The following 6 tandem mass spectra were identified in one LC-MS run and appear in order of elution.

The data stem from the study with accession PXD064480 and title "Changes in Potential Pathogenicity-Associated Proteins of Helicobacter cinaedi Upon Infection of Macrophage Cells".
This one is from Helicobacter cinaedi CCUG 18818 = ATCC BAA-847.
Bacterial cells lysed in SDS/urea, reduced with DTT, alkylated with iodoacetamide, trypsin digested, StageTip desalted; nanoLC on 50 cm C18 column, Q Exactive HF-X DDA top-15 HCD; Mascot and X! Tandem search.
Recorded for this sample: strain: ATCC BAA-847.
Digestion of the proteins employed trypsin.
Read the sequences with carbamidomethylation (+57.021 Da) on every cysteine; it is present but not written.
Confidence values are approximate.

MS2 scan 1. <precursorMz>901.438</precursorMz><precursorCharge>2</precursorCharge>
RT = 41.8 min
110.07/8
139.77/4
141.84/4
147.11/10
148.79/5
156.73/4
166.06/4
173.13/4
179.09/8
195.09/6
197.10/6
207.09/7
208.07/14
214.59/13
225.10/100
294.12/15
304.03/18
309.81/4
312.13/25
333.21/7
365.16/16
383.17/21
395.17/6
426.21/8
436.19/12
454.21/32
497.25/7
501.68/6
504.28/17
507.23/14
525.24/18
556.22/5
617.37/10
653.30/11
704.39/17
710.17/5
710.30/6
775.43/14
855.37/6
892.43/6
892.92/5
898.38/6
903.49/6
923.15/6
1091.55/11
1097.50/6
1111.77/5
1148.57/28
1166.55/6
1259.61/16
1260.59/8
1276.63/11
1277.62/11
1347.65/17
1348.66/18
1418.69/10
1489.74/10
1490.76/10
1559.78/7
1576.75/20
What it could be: {"SHSAAAQGGMQASLGNSVK isolated at M+1": "almost certain"}
Fragment ions:
110.07/8 "H immonium"
139.77/4 "none"
141.84/4 "none"
147.11/10 "y1+"
148.79/5 "none"
156.73/4 "none"
166.06/4 "none"
173.13/4 "none"
179.09/8 "none"
195.09/6 "none"
197.10/6 "a2+"
207.09/7 "b2-H2O+"
208.07/14 "none"
214.59/13 "none"
225.10/100 "b2+"
294.12/15 "b3-H2O+"
304.03/18 "none"
309.81/4 "none"
312.13/25 "b3+"
333.21/7 "y3+"
365.16/16 "b4-H2O+"
383.17/21 "b4+"
395.17/6 "none"
426.21/8 "a5+"
436.19/12 "b5-H2O+"
454.21/32 "b5+"
497.25/7 "a6+"
501.68/6 "none"
504.28/17 "y5+"
507.23/14 "b6-H2O+"
525.24/18 "b6+"
556.22/5 "none"
617.37/10 "y6+"
653.30/11 "b7+"
704.39/17 "y7+"
710.17/5 "none"
710.30/6 "none"
775.43/14 "y8+"
855.37/6 "none"
892.43/6 "precursor-NH3++"
892.92/5 "none"
898.38/6 "b10+"
903.49/6 "y9+"
923.15/6 "none"
1091.55/11 "y11+"
1097.50/6 "none"
1111.77/5 "none"
1148.57/28 "y12+"
1166.55/6 "none"
1259.61/16 "y13-NH3+"
1260.59/8 "none"
1276.63/11 "y13+"
1277.62/11 "none"
1347.65/17 "y14+"
1348.66/18 "none"
1418.69/10 "y15+"
1489.74/10 "y16+"
1490.76/10 "y16+ M+1"
1559.78/7 "none"
1576.75/20 "y17+"

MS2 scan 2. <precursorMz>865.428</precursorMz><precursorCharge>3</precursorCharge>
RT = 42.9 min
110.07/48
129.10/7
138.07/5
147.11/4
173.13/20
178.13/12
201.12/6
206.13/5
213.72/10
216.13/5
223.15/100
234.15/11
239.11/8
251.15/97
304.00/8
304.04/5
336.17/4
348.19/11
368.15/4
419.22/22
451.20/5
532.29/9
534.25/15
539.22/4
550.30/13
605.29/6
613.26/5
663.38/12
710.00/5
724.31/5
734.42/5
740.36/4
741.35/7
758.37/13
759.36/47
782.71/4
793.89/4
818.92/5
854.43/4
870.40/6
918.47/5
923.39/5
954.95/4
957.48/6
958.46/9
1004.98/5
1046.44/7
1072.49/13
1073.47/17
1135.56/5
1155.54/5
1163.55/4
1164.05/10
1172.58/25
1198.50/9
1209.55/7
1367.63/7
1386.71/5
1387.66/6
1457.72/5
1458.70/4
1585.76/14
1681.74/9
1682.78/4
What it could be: {"HLPTHTLIAQDSAHNAQPQN[Deamidated]ANSK": "almost certain"}
Fragment ions:
110.07/48 "H immonium"
129.10/7 "y1-H2O+"
138.07/5 "none"
147.11/4 "y1+"
173.13/20 "none"
178.13/12 "none"
201.12/6 "none"
206.13/5 "none"
213.72/10 "none"
216.13/5 "y2-H2O+"
223.15/100 "a2+"
234.15/11 "y2+"
239.11/8 "TH internal"
251.15/97 "b2+"
304.00/8 "none"
304.04/5 "none"
336.17/4 "none"
348.19/11 "y3+"
368.15/4 "none"
419.22/22 "y4+"
451.20/5 "HNAQ internal"
532.29/9 "none"
534.25/15 "y5+"
539.22/4 "none"
550.30/13 "PTHTL internal"
605.29/6 "y11++"
613.26/5 "PQN[Deamidated]ANS internal"
663.38/12 "PTHTLI internal"
710.00/5 "none"
724.31/5 "none"
734.42/5 "none"
740.36/4 "none"
741.35/7 "y7-H2O+"
758.37/13 "none"
759.36/47 "y7+"
782.71/4 "none"
793.89/4 "none"
818.92/5 "b15++"
854.43/4 "b16++"
870.40/6 "y8-NH3+"
918.47/5 "b17++"
923.39/5 "none"
954.95/4 "none"
957.48/6 "none"
958.46/9 "y9+"
1004.98/5 "y19++"
1046.44/7 "none"
1072.49/13 "y10+"
1073.47/17 "none"
1135.56/5 "none"
1155.54/5 "none"
1163.55/4 "y22-H2O++"
1164.05/10 "y22-NH3++"
1172.58/25 "y22++"
1198.50/9 "none"
1209.55/7 "y11+"
1367.63/7 "y13+"
1386.71/5 "none"
1387.66/6 "none"
1457.72/5 "none"
1458.70/4 "none"
1585.76/14 "none"
1681.74/9 "y16+"
1682.78/4 "none"

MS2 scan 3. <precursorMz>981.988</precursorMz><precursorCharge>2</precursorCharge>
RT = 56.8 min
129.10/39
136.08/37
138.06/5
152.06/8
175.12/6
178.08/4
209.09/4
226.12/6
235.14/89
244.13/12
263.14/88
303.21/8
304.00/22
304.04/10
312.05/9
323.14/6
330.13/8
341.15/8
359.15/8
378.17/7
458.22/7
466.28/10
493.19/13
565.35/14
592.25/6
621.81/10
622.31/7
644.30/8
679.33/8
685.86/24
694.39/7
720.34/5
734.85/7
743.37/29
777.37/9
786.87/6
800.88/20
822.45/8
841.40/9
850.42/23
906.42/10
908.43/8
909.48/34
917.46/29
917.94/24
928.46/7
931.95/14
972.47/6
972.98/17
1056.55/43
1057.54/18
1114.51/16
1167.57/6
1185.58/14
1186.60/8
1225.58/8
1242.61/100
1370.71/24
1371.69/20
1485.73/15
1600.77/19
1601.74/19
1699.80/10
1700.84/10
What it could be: {"VYVDDKGEFSQEVYRK isolated at M+1": "almost certain"}
Fragment ions:
129.10/39 "y1-H2O+"
136.08/37 "Y immonium"
138.06/5 "none"
152.06/8 "none"
175.12/6 "none"
178.08/4 "none"
209.09/4 "none"
226.12/6 "none"
235.14/89 "a2+"
244.13/12 "DK internal"
263.14/88 "b2+"
303.21/8 "y2+"
304.00/22 "none"
304.04/10 "none"
312.05/9 "none"
323.14/6 "none"
330.13/8 "VDD internal"
341.15/8 "none"
359.15/8 "DDK internal"
378.17/7 "YVD internal"
458.22/7 "VDDK internal"
466.28/10 "y3+"
493.19/13 "YVDD internal"
565.35/14 "y4+"
592.25/6 "b5+"
621.81/10 "y10++"
622.31/7 "none"
644.30/8 "none"
679.33/8 "none"
685.86/24 "y11++"
694.39/7 "y5+"
720.34/5 "none"
734.85/7 "y12-NH3++"
743.37/29 "y12++"
777.37/9 "b7+"
786.87/6 "none"
800.88/20 "y13++"
822.45/8 "y6+"
841.40/9 "y14-H2O++"
850.42/23 "y14++"
906.42/10 "b8+"
908.43/8 "b15++"
909.48/34 "y7+"
917.46/29 "none"
917.94/24 "none"
928.46/7 "none"
931.95/14 "y15++"
972.47/6 "precursor-H2O++"
972.98/17 "precursor-NH3++"
1056.55/43 "y8+"
1057.54/18 "none"
1114.51/16 "none"
1167.57/6 "y9-H2O+"
1185.58/14 "y9+"
1186.60/8 "none"
1225.58/8 "y10-NH3+"
1242.61/100 "y10+"
1370.71/24 "y11+"
1371.69/20 "none"
1485.73/15 "y12+"
1600.77/19 "y13+"
1601.74/19 "none"
1699.80/10 "y14+"
1700.84/10 "none"

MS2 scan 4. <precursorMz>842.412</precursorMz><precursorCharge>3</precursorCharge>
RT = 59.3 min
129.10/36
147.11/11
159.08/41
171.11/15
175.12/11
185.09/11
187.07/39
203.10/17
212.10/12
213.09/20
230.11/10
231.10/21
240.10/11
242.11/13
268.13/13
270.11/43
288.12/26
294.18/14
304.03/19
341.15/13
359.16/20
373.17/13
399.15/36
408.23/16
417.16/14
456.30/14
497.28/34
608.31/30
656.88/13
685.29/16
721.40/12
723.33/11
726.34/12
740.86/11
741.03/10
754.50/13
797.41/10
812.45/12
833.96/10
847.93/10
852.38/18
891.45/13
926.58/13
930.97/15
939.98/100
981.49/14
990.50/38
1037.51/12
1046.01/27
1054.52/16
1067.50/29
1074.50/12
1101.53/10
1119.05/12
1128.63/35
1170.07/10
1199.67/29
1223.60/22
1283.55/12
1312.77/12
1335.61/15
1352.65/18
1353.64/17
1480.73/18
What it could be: {"DATEQTPSTLKEGVSKEDAENFK isolated at M+1": "almost certain"}
Fragment ions:
129.10/36 "y1-H2O+"
147.11/11 "y1+"
159.08/41 "a2+"
171.11/15 "none"
175.12/11 "none"
185.09/11 "PS internal"
187.07/39 "b2+"
203.10/17 "TE-CO internal"
212.10/12 "QT-H2O internal"
213.09/20 "TE-H2O internal"
230.11/10 "QT internal"
231.10/21 "TE internal"
240.10/11 "none"
242.11/13 "none"
268.13/13 "none"
270.11/43 "b3-H2O+"
288.12/26 "b3+"
294.18/14 "y2+"
304.03/19 "none"
341.15/13 "TEQ-H2O internal"
359.16/20 "TEQ internal"
373.17/13 "KED internal"
399.15/36 "b4-H2O+"
408.23/16 "y3+"
417.16/14 "b4+"
456.30/14 "none"
497.28/34 "none"
608.31/30 "y5+"
656.88/13 "none"
685.29/16 "none"
721.40/12 "none"
723.33/11 "y6+"
726.34/12 "none"
740.86/11 "none"
741.03/10 "none"
754.50/13 "none"
797.41/10 "y14++"
812.45/12 "none"
833.96/10 "none"
847.93/10 "y15++"
852.38/18 "y7+"
891.45/13 "y16++"
926.58/13 "none"
930.97/15 "y17-H2O++"
939.98/100 "y17++"
981.49/14 "y18-H2O++"
990.50/38 "y18++"
1037.51/12 "none"
1046.01/27 "y19-NH3++"
1054.52/16 "y19++"
1067.50/29 "y9+"
1074.50/12 "none"
1101.53/10 "none"
1119.05/12 "y20++"
1128.63/35 "none"
1170.07/10 "none"
1199.67/29 "none"
1223.60/22 "y11+"
1283.55/12 "none"
1312.77/12 "none"
1335.61/15 "y12-NH3+"
1352.65/18 "none"
1353.64/17 "none"
1480.73/18 "y13+"

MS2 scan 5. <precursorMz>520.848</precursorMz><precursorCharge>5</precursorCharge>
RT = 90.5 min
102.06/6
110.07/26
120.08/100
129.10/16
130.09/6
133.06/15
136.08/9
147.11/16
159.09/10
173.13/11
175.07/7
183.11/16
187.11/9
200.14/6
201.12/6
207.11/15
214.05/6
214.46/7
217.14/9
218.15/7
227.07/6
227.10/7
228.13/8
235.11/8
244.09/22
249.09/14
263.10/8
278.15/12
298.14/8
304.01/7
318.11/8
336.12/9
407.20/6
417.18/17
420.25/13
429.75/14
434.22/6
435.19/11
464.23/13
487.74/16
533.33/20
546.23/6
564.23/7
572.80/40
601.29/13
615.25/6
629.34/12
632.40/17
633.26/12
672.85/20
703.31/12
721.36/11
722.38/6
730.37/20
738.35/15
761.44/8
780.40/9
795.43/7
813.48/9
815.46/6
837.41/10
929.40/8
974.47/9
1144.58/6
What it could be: {"TM[Oxidation]SVESFDQVDSIGLHVHHWMK isolated at M+1": "almost certain"}
Fragment ions:
102.06/6 "E immonium"
110.07/26 "H immonium"
120.08/100 "F immonium"
129.10/16 "y1-H2O+"
130.09/6 "y1-NH3+"
133.06/15 "none"
136.08/9 "none"
147.11/16 "y1+"
159.09/10 "W immonium"
173.13/11 "SI-CO internal"
175.07/7 "none"
183.11/16 "SI-H2O internal"
187.11/9 "SV internal"
200.14/6 "QV-CO internal"
201.12/6 "SI internal"
207.11/15 "SF-CO internal"
214.05/6 "none"
214.46/7 "none"
217.14/9 "none"
218.15/7 "none"
227.07/6 "none"
227.10/7 "none"
228.13/8 "QV internal"
235.11/8 "SF internal"
244.09/22 "DQ internal"
249.09/14 "b2+"
263.10/8 "FD internal"
278.15/12 "y2+"
298.14/8 "none"
304.01/7 "none"
318.11/8 "b3-H2O+"
336.12/9 "b3+"
407.20/6 "a4+"
417.18/17 "b4-H2O+"
420.25/13 "none"
429.75/14 "none"
434.22/6 "none"
435.19/11 "b4+"
464.23/13 "y3+"
487.74/16 "y7++"
533.33/20 "none"
546.23/6 "b5-H2O+"
564.23/7 "b5+"
572.80/40 "y9++"
601.29/13 "y4+"
615.25/6 "none"
629.34/12 "y10++"
632.40/17 "none"
633.26/12 "b6-H2O+"
672.85/20 "y11++"
703.31/12 "none"
721.36/11 "y12-H2O++"
722.38/6 "none"
730.37/20 "y12++"
738.35/15 "y5+"
761.44/8 "none"
780.40/9 "none"
795.43/7 "none"
813.48/9 "none"
815.46/6 "none"
837.41/10 "y6+"
929.40/8 "none"
974.47/9 "y7+"
1144.58/6 "y9+"

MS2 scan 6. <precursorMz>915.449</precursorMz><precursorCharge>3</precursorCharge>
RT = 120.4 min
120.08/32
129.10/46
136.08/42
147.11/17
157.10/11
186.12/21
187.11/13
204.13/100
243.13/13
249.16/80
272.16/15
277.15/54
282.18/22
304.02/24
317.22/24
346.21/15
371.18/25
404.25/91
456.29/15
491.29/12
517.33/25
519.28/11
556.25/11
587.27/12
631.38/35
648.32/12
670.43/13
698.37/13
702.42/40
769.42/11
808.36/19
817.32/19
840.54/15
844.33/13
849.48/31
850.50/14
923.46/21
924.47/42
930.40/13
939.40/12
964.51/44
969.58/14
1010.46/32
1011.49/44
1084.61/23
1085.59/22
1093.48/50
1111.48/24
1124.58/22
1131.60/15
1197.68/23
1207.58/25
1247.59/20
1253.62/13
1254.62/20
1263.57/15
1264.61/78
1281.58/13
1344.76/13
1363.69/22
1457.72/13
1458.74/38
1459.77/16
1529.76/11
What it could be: {"YILEECMATIGVVGNEDFANISIGK isolated at M+1": "almost certain"}
Fragment ions:
120.08/32 "F immonium"
129.10/46 "y1-H2O+"
136.08/42 "Y immonium"
147.11/17 "y1+"
157.10/11 "GV internal"
186.12/21 "y2-H2O+"
187.11/13 "y2-NH3+"
204.13/100 "y2+"
243.13/13 "LE internal"
249.16/80 "a2+"
272.16/15 "TIG internal"
277.15/54 "b2+"
282.18/22 "none"
304.02/24 "none"
317.22/24 "y3+"
346.21/15 "none"
371.18/25 "none"
404.25/91 "y4+"
456.29/15 "none"
491.29/12 "a4+"
517.33/25 "y5+"
519.28/11 "b4+"
556.25/11 "none"
587.27/12 "none"
631.38/35 "y6+"
648.32/12 "b5+"
670.43/13 "none"
698.37/13 "none"
702.42/40 "y7+"
769.42/11 "none"
808.36/19 "b6+"
817.32/19 "none"
840.54/15 "none"
844.33/13 "none"
849.48/31 "y8+"
850.50/14 "none"
923.46/21 "none"
924.47/42 "none"
930.40/13 "none"
939.40/12 "b7+"
964.51/44 "y9+"
969.58/14 "none"
1010.46/32 "none"
1011.49/44 "none"
1084.61/23 "none"
1085.59/22 "none"
1093.48/50 "b9-H2O+"
1111.48/24 "b9+"
1124.58/22 "none"
1131.60/15 "none"
1197.68/23 "none"
1207.58/25 "y11+"
1247.59/20 "y12-NH3+"
1253.62/13 "none"
1254.62/20 "none"
1263.57/15 "b11-H2O+"
1264.61/78 "y12+"
1281.58/13 "b11+"
1344.76/13 "none"
1363.69/22 "y13+"
1457.72/13 "none"
1458.74/38 "none"
1459.77/16 "none"
1529.76/11 "none"